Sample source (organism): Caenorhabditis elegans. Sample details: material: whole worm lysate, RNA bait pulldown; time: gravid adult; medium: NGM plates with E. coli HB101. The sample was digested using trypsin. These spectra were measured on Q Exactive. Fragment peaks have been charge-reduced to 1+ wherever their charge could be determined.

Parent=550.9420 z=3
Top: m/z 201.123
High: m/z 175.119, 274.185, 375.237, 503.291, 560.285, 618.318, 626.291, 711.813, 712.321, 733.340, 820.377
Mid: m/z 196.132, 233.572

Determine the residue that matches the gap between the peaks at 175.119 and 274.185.
Measured gap 99.066 versus residue mass 99.068: a match to valine (V).

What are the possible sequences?
1. YPWIISASDDQTVR (confidence 0.99)

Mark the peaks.
internal-IS 201.123, y4 503.291, b4 560.285, y1 175.119, y3 375.237, y7 820.377, y5 618.318, y6 733.340, y2 274.185